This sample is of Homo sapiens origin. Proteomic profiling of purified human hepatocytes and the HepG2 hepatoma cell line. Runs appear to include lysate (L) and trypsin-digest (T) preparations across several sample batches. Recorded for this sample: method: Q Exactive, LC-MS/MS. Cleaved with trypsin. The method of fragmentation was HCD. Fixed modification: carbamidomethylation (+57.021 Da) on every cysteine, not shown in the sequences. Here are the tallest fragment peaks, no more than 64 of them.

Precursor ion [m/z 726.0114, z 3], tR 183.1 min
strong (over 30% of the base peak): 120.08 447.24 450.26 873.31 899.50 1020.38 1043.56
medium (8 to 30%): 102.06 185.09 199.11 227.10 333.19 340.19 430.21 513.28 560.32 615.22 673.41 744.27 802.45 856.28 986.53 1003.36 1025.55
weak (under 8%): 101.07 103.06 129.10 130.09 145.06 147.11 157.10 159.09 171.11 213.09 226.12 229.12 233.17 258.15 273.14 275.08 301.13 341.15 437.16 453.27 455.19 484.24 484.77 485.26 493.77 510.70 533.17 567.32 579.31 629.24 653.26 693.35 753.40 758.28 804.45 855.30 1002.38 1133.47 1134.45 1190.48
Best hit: DPQNCQ[Deamidated]EFLGSPELINWK - 95%
Formula: C96H142N24O32S
Precursor error: +8.3 ppm
Intensity explained: 91%
Bond coverage: 16 of 17
Protein: Glycine N-acyltransferase (GLYAT, Q6IB77)
Protein positions: 82-99
Taxon: Homo sapiens
Measured neutral mass: 2175.012 Da
Fragment matches:
ion	m/z
y1	147.11
y2	333.19
y3	447.24
y4	560.32
y5	673.41
y6	802.45
y7	899.50
y7++	450.26
y8	986.53
y8++	493.77
y9	1043.56
b2	213.09
b3	341.15
b4	455.19
b5	615.22
b6	744.27
b7	873.31
b8	1020.38
b9	1133.47
b10	1190.48
y1-H2O	129.10
y1-NH3	130.09
y3-NH3	430.21
y8-H2O++	484.77
y8-NH3++	485.26
y9-H2O	1025.55
y9-H2O++	513.28
b7-H2O	855.30
b7-NH3	856.28
b8-NH3	1003.36
a2	185.09
internal-GS	145.06
internal-LG	171.11
internal-PE-CO	199.11
internal-PQ	226.12
internal-PE	227.10
internal-LGS	258.15
internal-NW-CO	273.14
internal-NC	275.08
internal-NW	301.13
internal-PELI	453.27
internal-NCQ[Deamidated]E	533.17
internal-PELIN	567.32
internal-PQNCQ[Deamidated]	629.24
internal-PELINW	753.40
internal-PQNCQ[Deamidated]E	758.28
immonium Q	101.07
immonium E	102.06
immonium F	120.08
immonium W	159.09